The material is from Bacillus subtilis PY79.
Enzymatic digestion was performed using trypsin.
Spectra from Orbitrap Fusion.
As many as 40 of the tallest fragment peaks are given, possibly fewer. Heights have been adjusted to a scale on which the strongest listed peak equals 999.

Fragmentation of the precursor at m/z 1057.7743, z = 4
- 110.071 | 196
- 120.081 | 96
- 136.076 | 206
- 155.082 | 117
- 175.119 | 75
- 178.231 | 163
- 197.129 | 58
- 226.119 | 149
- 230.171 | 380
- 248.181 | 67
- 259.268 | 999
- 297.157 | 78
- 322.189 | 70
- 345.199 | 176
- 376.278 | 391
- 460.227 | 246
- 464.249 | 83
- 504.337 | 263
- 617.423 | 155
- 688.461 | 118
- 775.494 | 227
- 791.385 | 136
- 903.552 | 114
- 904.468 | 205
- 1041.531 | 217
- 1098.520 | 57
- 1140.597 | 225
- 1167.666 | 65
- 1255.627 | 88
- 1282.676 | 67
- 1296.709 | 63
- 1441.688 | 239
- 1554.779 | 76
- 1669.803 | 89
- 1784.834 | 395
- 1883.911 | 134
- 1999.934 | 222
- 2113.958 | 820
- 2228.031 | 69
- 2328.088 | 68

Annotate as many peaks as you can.
376.278 y1, 504.337 y2, 617.423 y3, 688.461 y4, 775.494 y5, 903.552 y6, 1167.666 y8, 1296.709 y9, 345.199 b1, 460.227 b2, 791.385 b5, 904.468 b6, 1041.531 b7, 1140.597 b8, 1255.627 b9, 1441.688 b11, 1554.779 b12, 1669.803 b13, 1784.834 b14, 1883.911 b15, 2113.958 b17, 2328.088 b19, 322.189 int ALH, 110.071 immonium H, 136.076 immonium Y, 230.171 intact tag

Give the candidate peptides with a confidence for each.
#1 [TMT6plex]-N[Deamidated]DPYALHVN[Deamidated]GEIDDVDDITAEQLYETYQSAIQK[TMT6plex]	0.99

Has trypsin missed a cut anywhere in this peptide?
Zero.

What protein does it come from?
Probable inactive metalloprotease YmfF (ymfF, O31764), residues 168 to 200.

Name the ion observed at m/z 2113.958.
The ion at m/z 2113.958 is b17, corresponding to the first 17 residues (NDPYALHVNGEIDDVDD), charge 1+.